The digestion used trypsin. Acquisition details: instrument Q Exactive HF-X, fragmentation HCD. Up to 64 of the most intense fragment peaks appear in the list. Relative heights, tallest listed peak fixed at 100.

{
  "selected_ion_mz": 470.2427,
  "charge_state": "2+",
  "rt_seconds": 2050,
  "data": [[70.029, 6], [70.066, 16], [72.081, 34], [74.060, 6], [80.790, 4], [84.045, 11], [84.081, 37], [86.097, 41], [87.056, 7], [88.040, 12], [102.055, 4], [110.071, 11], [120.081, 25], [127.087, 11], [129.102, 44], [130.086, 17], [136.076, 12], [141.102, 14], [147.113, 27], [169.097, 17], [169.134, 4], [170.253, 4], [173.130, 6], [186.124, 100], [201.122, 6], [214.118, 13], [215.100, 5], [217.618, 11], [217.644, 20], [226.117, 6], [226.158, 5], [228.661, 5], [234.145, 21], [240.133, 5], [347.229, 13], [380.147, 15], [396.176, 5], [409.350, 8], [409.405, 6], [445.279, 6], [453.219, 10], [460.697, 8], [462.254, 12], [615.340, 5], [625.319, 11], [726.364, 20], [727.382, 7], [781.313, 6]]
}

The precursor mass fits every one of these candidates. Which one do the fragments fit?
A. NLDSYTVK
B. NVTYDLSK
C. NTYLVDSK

B
In terms of matched b and y ions, the counts are 2 for A, 7 for B and 2 for C.

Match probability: 99%
Fragment ions: 147.113 y1, 234.145 y2, 347.229 y3, 462.254 y4, 625.319 y5, 726.364 y6, 214.118 b2, 129.102 y1-H2O, 130.086 y1-NH3, 87.056 a1, 186.124 a2, 173.130 internal VT-CO, 201.122 internal VT, 380.147 internal TYD, 72.081 imm(V), 74.060 imm(T), 84.081 imm(K-NH3), 86.097 imm(L/I), 88.040 imm(D), 136.076 imm(Y)